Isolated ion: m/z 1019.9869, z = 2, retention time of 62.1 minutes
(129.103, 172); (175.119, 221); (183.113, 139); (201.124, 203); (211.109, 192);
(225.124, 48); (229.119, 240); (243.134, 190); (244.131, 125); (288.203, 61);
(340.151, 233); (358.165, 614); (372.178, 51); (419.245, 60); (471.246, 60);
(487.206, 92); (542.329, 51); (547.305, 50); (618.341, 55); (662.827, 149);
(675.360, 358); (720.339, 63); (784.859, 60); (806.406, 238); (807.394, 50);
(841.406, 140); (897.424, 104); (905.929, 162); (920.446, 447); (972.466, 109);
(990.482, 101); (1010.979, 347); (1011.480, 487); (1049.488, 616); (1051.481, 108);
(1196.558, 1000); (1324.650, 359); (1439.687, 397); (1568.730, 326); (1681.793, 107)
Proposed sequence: EVELEDKFENMGAQMLR (very strong)
Mods: none
Chemical formula: C86H139N23O30S2
Share of listed intensity explained: 94%
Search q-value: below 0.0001
Protein: Chaperonin GroEL (groEL, P0CB35)
Location: 59-75
Neutral mass: 2037.959 Da
Order not shown by the fragments: E1-V2
Marked peaks: 175.119 (y1), 201.124 (a2), 211.109 (b2-18), 225.124 (internal EL-18), 229.119 (b2), 243.134 (internal EL), 244.131 (internal DK), 288.203 (y2), 340.151 (b3-18), 358.165 (b3), 372.178 (internal ELE), 419.245 (y3), 471.246 (b4), 487.206 (internal ELED), 547.305 (y4), 618.341 (y5), 662.827 (y11^2+), 675.360 (y6), 720.339 (y12^2+), 784.859 (y13^2+), 806.406 (y7), 841.406 (y14^2+), 897.424 (y15-17^2+), 905.929 (y15^2+), 920.446 (y8), 972.466 (b8-18), 990.482 (b8), 1010.979 (p-18^2+), 1011.480 (p-17^2+), 1049.488 (y9), 1196.558 (y10), 1324.650 (y11), 1439.687 (y12), 1568.730 (y13), 1681.793 (y14)

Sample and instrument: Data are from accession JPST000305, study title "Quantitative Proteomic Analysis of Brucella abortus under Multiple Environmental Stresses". The sample under study is from Brucella abortus. Sample details: strain: 104-M; material: cells. The proteins were cleaved with trypsin. Instrument | Q Exactive.